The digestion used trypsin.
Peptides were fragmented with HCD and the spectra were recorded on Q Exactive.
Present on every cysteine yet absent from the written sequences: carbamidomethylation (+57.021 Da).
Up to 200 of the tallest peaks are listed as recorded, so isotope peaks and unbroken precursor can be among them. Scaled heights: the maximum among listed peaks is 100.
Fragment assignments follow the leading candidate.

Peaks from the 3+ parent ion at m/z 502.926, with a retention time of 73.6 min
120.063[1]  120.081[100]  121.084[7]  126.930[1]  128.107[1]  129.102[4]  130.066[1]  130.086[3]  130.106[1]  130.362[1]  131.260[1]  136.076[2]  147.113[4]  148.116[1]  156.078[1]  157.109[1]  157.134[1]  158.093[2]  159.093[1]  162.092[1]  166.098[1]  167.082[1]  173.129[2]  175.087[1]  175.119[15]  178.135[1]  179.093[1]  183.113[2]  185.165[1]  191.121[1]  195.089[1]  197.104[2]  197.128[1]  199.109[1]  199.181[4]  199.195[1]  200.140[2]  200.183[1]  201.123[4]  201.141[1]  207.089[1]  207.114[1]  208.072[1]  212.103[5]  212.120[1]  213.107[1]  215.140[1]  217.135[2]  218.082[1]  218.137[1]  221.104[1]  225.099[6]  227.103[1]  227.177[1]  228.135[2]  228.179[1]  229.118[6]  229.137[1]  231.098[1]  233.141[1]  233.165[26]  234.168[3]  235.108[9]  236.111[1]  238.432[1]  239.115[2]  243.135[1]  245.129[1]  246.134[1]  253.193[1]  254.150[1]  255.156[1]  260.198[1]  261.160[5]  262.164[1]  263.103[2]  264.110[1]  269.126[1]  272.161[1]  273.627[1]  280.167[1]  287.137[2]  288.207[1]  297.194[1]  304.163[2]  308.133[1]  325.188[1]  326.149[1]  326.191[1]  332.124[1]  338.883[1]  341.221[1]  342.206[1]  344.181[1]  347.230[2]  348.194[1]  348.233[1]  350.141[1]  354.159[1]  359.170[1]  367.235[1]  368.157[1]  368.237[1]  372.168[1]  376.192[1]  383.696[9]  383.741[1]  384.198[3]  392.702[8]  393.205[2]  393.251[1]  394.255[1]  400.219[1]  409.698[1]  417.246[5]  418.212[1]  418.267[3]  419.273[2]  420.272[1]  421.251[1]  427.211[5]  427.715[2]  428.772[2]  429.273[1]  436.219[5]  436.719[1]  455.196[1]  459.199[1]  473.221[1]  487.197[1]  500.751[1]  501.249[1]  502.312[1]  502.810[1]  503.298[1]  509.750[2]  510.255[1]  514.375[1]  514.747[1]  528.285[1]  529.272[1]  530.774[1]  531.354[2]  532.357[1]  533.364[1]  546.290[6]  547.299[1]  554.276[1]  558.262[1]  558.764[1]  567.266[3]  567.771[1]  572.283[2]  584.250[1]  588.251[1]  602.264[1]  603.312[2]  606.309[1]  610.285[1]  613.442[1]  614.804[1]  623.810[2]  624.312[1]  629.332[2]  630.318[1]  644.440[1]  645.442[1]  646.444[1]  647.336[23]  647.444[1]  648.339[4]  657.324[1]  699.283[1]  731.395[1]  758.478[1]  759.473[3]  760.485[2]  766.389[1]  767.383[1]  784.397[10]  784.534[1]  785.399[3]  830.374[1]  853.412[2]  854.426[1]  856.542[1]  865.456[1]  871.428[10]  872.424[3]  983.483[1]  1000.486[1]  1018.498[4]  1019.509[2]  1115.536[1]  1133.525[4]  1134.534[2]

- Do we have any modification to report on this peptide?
  Nope.

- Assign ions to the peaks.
  y1 = 175.119, y2 = 304.163, y3 = 417.246, y4 = 546.290, y5 = 647.336, y6 = 784.397, y6++ = 392.702, y7 = 871.428, y7++ = 436.219, y8 = 1018.498, y8++ = 509.750, y9 = 1133.525, y9++ = 567.266, y10++ = 623.810, b2 = 261.160, y1-H2O = 157.109, y1-NH3 = 158.093, y2-NH3 = 287.137, y3-NH3 = 400.219, y5-H2O = 629.332, y6-H2O = 766.389, y6-H2O++ = 383.696, y7-H2O = 853.412, y7-H2O++ = 427.211, y8-H2O = 1000.486, y8-H2O++ = 500.751, y9-H2O++ = 558.262, y10-H2O++ = 614.804, a2 = 233.165, int SH-CO = 197.104, int LL-CO = 199.181, int LD-CO = 201.123, int SH-H2O = 207.089, int FS-CO = 207.114, int EI-CO = 215.140, int HT-H2O = 221.104, int SH = 225.099, int LL = 227.177, int LD = 229.118, int TE = 231.098, int FS = 235.108, int HT = 239.115, int EI = 243.135, int DF = 263.103, int SHT = 326.149, int TEI = 344.181, int FSH-H2O = 354.159, int HTE = 368.157, int FSH = 372.168, int DFSH = 487.197, imm(F) = 120.081, imm(F) 13C = 121.084, int LL-CO 13C = 200.183, int LL 13C = 228.179, a2 13C = 234.168, int FS 13C = 236.111, b2 13C = 262.164, y6-H2O++ 13C = 384.198, y6++ 13C = 393.205, y7-H2O++ 13C = 427.715, y7++ 13C = 436.719, y8-H2O++ 13C = 501.249, y8++ 13C = 510.255, y4 13C = 547.299, y9-H2O++ 13C = 558.764, y9++ 13C = 567.771, y10++ 13C = 624.312, y5 13C = 648.339, y6 13C = 785.399, y8 13C = 1019.509, y9 13C = 1134.534

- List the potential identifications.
  FLLDFSHTEIER
Confidence in the match: 99%
Probably co-isolated: FPNIIASIK, charge 2, m/z 501.80; its peaks: y1 = 147.113, b2 = 245.129, y2 = 260.198, y3 = 347.230, b3 = 359.170, y4 = 418.267, y5 = 531.354, y6 = 644.440, y7 = 758.478